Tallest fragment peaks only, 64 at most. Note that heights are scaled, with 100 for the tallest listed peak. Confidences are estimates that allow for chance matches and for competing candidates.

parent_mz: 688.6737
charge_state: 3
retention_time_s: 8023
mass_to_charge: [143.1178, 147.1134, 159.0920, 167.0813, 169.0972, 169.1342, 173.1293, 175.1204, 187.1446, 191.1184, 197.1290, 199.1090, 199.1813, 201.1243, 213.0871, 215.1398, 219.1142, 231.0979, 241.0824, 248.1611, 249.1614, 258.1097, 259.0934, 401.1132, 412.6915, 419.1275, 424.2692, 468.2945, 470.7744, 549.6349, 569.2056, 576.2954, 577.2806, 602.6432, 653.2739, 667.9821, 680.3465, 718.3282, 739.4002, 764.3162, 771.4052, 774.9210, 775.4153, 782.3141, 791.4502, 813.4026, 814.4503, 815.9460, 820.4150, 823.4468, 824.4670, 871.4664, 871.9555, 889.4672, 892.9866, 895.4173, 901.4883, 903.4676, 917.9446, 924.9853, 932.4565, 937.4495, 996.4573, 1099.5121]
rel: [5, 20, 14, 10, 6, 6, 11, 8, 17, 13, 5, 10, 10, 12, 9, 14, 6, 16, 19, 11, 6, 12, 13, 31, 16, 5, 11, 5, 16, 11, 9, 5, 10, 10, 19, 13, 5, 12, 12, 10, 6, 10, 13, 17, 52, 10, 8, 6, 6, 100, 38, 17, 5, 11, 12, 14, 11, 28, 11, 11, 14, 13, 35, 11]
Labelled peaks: 147.1134 is y1 +K; 248.1611 is y2 +T; 653.2739 is y5 +EEM(ox); 895.4173 is y7 +LE; 996.4573 is y8 +T; 739.4002 is y12²⁺; 774.9210 is y13²⁺ +A; 823.4468 is y14²⁺ +P; 903.4676 is y15²⁺ +C(cam); 602.6432 is y15³⁺; 259.0934 is b2 +EE; 419.1275 is b3 +C(cam); 718.3282 is y6-CH4SO; 764.3162 is y6-H2O; 932.4565 is y8-CH4SO; 791.4502 is y14-CH4SO²⁺; 814.4503 is y14-H2O²⁺; 871.4664 is y15-CH4SO²⁺; 241.0824 is b2-H2O; 401.1132 is b3-H2O; 569.2056 is b5-H2O; 412.6915 is b7-H2O²⁺; 937.4495 is b8-H2O; 576.2954 is b10-H2O²⁺; 231.0979 is a2; 169.0972 is int(PA); 187.1446 is int(IT-CO); 197.1290 is int(IT-H2O); 215.1398 is int(IT); 424.2692 is int(PAVR)
What it could be:
- EEC(cam)PAVRLITLEEEM(ox)TK | almost certain
Theoretical neutral mass: 2062.9915 Da | Precursor mass error: +3.8 ppm | Matched intensity: 61% | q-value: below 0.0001 | Source protein: Protein disulfide-isomerase (P4hb, P09103) | Location: 312-328 | Taxon: Mus musculus

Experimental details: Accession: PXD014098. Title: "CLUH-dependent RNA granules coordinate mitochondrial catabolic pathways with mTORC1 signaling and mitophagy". This one is from Mus musculus. Sample details: material: primary hepatocytes; genotype: liver-specific Cluh knockout. The proteins were cleaved with trypsin. Fragmentation by HCD; spectra measured on Q Exactive.